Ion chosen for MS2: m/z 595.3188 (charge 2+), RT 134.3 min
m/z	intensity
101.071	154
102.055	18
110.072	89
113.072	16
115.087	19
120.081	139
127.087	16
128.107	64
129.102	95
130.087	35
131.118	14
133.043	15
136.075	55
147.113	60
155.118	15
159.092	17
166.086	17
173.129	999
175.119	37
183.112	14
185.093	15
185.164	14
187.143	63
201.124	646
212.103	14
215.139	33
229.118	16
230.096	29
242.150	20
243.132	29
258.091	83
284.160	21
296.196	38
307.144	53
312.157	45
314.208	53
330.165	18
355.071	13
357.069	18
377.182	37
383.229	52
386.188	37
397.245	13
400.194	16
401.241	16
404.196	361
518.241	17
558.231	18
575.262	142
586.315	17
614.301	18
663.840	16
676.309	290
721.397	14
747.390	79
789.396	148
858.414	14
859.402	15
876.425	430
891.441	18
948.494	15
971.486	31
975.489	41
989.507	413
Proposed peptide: TVLSLTGNPC[Carbamidomethyl]K
Confidence: confident, 99%
Molecular formula: C50H88N14O17S | Bonds covered: 9 of 10 | Organism: Homo sapiens | Precursor neutral mass: 1188.623 Da
Interpreted peaks:
ion	m/z
y1	147.113
y2	307.144
y3	404.196
y4	518.241
y5	575.262
y6	676.309
y7	789.396
y8	876.425
y9	989.507
b2	201.124
b3	314.208
b4	401.241
y1-H2O	129.102
y1-NH3	130.087
y3-H2O	386.188
y5-NH3	558.231
y8-H2O	858.414
y8-NH3	859.402
b2-H2O	183.112
b3-H2O	296.196
b4-H2O	383.229
a2	173.129
prec-H2O 2+	586.315
internal LT-CO	187.143
internal NP	212.103
internal LT	215.139
internal PC[Carbamidomethyl]-CO	230.096
internal PC[Carbamidomethyl]	258.091
C(cam) immonium	133.043

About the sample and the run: Sample from Homo sapiens. Fragmentation was carried out by HCD.